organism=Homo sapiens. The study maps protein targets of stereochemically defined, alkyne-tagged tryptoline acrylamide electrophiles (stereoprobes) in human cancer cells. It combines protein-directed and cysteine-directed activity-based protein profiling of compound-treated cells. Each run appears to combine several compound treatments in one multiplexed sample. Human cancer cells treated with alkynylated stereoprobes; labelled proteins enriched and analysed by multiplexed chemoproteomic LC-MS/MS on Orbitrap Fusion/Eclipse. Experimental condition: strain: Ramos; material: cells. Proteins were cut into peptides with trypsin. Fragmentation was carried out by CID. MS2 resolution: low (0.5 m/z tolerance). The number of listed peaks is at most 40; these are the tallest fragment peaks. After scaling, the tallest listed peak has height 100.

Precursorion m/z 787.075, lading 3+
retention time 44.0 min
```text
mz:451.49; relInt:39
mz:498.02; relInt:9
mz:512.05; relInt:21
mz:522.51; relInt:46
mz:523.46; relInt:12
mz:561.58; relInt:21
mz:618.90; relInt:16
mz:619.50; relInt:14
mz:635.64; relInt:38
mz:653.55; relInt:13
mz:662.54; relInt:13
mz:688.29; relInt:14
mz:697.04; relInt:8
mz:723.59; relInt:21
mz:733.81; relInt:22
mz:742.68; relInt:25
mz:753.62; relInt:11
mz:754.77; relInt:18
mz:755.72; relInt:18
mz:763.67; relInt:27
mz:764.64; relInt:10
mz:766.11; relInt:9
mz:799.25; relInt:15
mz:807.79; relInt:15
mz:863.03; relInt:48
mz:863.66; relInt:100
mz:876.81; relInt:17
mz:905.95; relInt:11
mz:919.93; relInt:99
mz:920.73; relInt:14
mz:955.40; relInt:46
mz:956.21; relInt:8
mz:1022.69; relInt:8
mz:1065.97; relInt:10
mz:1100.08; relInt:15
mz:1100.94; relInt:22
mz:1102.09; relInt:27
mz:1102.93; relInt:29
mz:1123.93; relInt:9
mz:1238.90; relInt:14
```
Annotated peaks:
863.03  b11++
522.51  y2+
955.40  b13++
451.49  y1+
635.64  y3+
763.67  y4+
742.68  b9++
561.58  b6++
512.05  b5++
876.81  y5+
618.90  b7++
799.25  b10++
1238.90  y8+
653.55  b8-H2O++
662.54  b8++
523.46  y2+ M+1
764.64  y4+ M+1
1123.93  y7+
1022.69  b5+
Call: [+304.2071]-EYQC[+57.0215]HVDSC[+57.0215]LQLAK[+304.2071], 99%
Intensity explained: 47% | Cleavages seen: 9 of 13 | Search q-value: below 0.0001 | Protein match: BRCA1-A complex subunit RAP80 (UIMC1, Q96RL1) | Protein's organism: Homo sapiens | Observed mass: 2358.203 Da | Order taken from the database: E1-H5